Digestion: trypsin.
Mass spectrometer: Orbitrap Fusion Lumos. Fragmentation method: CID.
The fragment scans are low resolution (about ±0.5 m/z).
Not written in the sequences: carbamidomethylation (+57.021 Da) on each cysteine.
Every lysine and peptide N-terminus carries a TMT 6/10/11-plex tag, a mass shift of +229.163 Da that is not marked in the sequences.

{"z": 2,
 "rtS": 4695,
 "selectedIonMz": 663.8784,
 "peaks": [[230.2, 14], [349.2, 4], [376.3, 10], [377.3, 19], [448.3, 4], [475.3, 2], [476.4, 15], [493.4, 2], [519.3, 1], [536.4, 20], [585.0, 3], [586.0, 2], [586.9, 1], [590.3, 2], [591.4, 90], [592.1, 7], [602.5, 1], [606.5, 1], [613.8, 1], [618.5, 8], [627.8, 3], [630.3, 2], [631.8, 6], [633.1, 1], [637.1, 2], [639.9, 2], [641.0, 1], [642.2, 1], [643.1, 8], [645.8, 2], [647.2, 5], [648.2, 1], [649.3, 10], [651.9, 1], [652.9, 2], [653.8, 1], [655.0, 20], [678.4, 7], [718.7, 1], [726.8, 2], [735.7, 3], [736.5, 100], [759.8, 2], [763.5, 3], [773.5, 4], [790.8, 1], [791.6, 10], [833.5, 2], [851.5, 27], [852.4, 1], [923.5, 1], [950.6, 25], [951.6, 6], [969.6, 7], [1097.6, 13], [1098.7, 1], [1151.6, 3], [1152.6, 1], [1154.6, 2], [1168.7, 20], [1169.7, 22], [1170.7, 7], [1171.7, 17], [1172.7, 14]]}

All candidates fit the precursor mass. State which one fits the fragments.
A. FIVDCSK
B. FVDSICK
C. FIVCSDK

It's B: FVDSICK. Matched b and y ions: 5 for A, 12 for B and 5 for C.

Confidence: 99%
Fragment ions:
* 376.3 = y1
* 536.4 = y2
* 649.3 = y3
* 736.5 = y4
* 851.5 = y5
* 950.6 = y6
* 377.3 = b1
* 476.4 = b2
* 591.4 = b3
* 678.4 = b4
* 791.6 = b5
* 951.6 = b6
* 773.5 = b5-H2O
* 349.2 = a1
* 448.3 = a2
* 763.5 = a5
* 655.0 = precursor-H2O 2+
* 852.4 = y5 13C